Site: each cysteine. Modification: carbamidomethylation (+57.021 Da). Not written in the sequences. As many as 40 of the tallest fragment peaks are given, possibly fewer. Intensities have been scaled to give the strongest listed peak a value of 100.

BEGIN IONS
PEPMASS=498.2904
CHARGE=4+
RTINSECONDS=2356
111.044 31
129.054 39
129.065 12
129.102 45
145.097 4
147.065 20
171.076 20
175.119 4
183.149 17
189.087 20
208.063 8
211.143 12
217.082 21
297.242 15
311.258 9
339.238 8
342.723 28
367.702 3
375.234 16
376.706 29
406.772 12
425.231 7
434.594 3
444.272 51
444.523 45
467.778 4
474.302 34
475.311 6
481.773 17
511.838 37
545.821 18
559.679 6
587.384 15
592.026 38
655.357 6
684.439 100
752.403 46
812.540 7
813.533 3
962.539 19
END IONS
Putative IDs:
- TDPSKRPADPLKPLVLSR, probability 99%
Precursor mass error: -2.3 ppm; From protein: Dynein regulatory complex protein 10 (IQCD, Q96DY2); Taxon: Homo sapiens; Neutral mass: 1989.132 Da; Residues whose order the peaks leave open: T1-D2, S4-D9, P10-L11, L16-S17
Assigned peaks: y6 = 684.439, y16^4 = 444.272, y16^4 13C = 444.523, y16^3 = 592.026, y9^2 = 511.838, y4 = 474.302, y6^2 = 342.723, b2 = 217.082, a2 = 189.087, int. PL-CO = 183.149, y3 = 375.234, y5 = 587.384, int. PL = 211.143, y7^2 = 406.772, int. PLK = 339.238, y7 = 812.540, y15^3 = 559.679, y1 = 175.119

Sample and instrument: Biological source: Homo sapiens. Proteins were cut into peptides with trypsin. The method of fragmentation was HCD.